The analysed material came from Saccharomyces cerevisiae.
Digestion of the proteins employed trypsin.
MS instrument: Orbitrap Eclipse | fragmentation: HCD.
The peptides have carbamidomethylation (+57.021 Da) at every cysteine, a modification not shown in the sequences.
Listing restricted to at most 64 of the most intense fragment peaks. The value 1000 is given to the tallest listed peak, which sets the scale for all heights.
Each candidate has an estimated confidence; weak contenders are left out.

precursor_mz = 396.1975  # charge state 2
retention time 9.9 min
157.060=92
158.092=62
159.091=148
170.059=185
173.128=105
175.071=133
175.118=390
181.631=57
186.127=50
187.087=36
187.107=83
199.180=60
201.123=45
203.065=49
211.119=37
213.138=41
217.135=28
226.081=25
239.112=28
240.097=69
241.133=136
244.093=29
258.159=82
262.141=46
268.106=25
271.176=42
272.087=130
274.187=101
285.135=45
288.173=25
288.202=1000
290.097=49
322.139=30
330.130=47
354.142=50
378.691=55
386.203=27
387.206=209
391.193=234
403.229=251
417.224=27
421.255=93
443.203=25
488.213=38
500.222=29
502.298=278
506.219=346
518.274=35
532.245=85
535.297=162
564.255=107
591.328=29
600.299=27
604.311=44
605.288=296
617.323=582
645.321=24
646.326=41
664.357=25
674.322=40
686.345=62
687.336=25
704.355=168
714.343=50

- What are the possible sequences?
  SSDVDLR (confidence 0.99)

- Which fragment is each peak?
  b2-H2O (157.060) | y1-NH3 (158.092) | b2 (175.071) | y1 (175.118) | int. SD (203.065) | y2-NH3 (271.176) | b3-H2O (272.087) | y2 (288.202) | b3 (290.097) | int. DVD (330.130) | y3-NH3 (386.203) | y3 (403.229) | y4 (502.298) | y5-NH3 (600.299) | y5 (617.323) | y6-H2O (686.345) | y6 (704.355)